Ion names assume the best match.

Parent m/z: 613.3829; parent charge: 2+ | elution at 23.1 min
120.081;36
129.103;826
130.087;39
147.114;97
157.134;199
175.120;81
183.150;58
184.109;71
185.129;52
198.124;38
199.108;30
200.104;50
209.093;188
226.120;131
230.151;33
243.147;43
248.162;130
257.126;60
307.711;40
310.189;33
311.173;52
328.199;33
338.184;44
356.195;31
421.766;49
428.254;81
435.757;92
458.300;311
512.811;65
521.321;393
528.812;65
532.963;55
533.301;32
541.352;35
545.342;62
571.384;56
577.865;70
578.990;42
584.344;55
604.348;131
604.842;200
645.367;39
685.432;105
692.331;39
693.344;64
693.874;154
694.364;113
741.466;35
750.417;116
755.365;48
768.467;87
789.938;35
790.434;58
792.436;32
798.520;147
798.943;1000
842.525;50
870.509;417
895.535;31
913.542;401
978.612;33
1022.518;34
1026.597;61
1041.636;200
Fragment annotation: y1 +K (147.114) | y2 +T (248.162) | y4 +PL (458.300) | y5 +L (571.384) | y6 +N (685.432) | y7 +L (798.520) | y8 +D (913.542) | y9 +K (1041.636) | y9²⁺ (521.321) | y10²⁺ +L (577.865) | b2 +AL (185.129) | b4 +KD (428.254) | b6²⁺ +LN (328.199) | b7 +L (768.467) | b9 +PL (978.612) | y1-H2O (129.103) | y1-NH3 (130.087) | y2-H2O (230.151) | y8-H2O (895.535) | y9-NH3²⁺ (512.811) | a2 (157.134)
Possible identities: {"ALKDLNLPLTK": 0.99}
PTMs: none; Mass error: +5.8 ppm; Cleavages seen: 9 of 10; Protein: Beta-Ala-Xaa dipeptidase (DEACI_2857, A0A8S0WPU6); Location: 128-138; Precursor neutral mass: 1224.751 Da

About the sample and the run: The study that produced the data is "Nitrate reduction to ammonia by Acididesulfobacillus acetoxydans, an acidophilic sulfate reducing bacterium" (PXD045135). Species sampled: Acididesulfobacillus acetoxydans. Sample conditions: strain: DSM 29876; material: cells; medium: anoxic basal medium with glycerol and yeast extract; time: mid-exponential phase; treatment: nitrate as electron acceptor (20 mM nitrate). Enzyme: trypsin. The instrument was Orbitrap Exploris 480, and the fragmentation method was HCD.